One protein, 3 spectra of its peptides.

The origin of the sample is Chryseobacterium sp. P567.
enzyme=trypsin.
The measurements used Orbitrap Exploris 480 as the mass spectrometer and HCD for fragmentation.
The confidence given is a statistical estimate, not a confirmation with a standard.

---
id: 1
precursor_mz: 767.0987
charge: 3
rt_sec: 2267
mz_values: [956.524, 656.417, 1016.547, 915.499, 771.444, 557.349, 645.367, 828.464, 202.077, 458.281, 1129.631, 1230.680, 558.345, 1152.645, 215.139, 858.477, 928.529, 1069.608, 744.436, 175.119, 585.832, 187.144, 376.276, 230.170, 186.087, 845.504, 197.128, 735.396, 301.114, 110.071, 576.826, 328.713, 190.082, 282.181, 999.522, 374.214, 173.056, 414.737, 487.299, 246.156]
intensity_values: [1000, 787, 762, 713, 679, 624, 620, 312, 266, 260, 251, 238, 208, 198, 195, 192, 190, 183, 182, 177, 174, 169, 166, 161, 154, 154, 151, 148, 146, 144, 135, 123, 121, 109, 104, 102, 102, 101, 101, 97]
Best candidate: [+229.1629]-VEVVN[+0.9840]GQLTLTGNVSALQAR, 99%
Assigned peaks: 173.06 = int(N[+0.9840]G), 175.12 = y1+, 186.09 = int(GQ), 187.14 = int(LT-CO), 197.13 = int(LT-H2O), 215.14 = int(LT), 230.17 = whole tag, 246.16 = y2+, 301.11 = int(N[+0.9840]GQ), 374.21 = y3+, 458.28 = b2+, 487.30 = y4+, 557.35 = b3+, 645.37 = y6+, 656.42 = b4+, 744.44 = y7+, 771.44 = b5+, 828.46 = b6+, 858.48 = y8+, 915.50 = y9+, 928.53 = a7+, 956.52 = b7+, 999.52 = y10-NH3+, 1016.55 = y10+, 1069.61 = b8+, 1129.63 = y11+, 1152.65 = b9-H2O+, 1230.68 = y12+

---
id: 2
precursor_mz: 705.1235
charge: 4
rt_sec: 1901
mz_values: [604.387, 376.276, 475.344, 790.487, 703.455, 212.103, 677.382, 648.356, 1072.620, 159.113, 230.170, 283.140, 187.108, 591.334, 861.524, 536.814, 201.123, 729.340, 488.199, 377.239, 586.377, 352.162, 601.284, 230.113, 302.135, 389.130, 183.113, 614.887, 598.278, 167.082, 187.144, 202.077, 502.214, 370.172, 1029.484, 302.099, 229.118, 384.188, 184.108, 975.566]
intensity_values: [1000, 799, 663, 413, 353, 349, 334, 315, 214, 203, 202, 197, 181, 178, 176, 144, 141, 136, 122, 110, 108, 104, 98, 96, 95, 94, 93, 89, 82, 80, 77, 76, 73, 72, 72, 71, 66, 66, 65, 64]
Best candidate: VSDADLQTQATTIVTSNPNASVEVK[+229.1629], 99%
Assigned peaks: 159.11 = a2+, 183.11 = int(VT-H2O), 184.11 = int(NP-CO), 187.11 = b2+, 201.12 = int(VT), 212.10 = int(NP), 229.12 = int(DL), 230.11 = int(QT), 230.17 = whole tag, 283.14 = int(PNA), 302.10 = int(DAD), 302.14 = b3+, 370.17 = int(PNAS), 376.28 = y1+, 389.13 = int(SDAD), 475.34 = y2+, 488.20 = b5+, 536.81 = y8++, 586.38 = y3-H2O+, 601.28 = b6+, 604.39 = y3+, 703.46 = y4+, 729.34 = b7+, 790.49 = y5+, 861.52 = y6+, 975.57 = y7+, 1029.48 = b10+, 1072.62 = y8+

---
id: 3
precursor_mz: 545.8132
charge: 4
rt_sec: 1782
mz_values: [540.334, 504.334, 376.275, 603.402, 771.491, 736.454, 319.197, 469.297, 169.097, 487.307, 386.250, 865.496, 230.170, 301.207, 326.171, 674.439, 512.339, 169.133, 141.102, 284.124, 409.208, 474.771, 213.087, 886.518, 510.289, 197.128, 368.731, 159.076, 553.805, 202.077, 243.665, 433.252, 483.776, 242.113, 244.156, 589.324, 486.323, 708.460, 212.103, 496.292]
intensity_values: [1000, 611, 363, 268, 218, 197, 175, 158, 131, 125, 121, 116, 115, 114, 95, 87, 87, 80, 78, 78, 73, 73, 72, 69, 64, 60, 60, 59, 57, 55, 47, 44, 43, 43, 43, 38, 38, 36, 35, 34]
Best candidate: [+229.1629]-APAAPVETASAVDPAVQK[+229.1629], 99%
Assigned peaks: 141.10 = int(PA-CO), 159.08 = int(AS), 169.10 = int(PA), 169.13 = int(PV-CO), 197.13 = int(PV), 213.09 = int(DP), 230.17 = whole tag, 244.16 = y2-NH3++, 284.12 = int(DPA), 301.21 = b1+, 326.17 = int(PVE), 376.28 = y1+, 386.25 = y5++, 469.30 = b3+, 486.32 = y2-H2O+, 487.31 = y2-NH3+, 504.33 = y2+, 512.34 = a4+, 540.33 = b4+, 603.40 = y3+, 674.44 = y4+, 708.46 = a6+, 736.45 = b6+, 771.49 = y5+, 865.50 = b7+, 886.52 = y6+

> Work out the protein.
BON domain-containing protein (EU348_04810, A0A411DJK4, Chryseobacterium indologenes).

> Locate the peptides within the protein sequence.
VSDADLQTQATTIVTSNPNASVEVK (25-49), APAAPVETASAVDPAVQK (91-108), VEVVNGQLTLTGNVSALQAR (122-141).

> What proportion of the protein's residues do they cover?
63 of 162 amino acid residues (39%).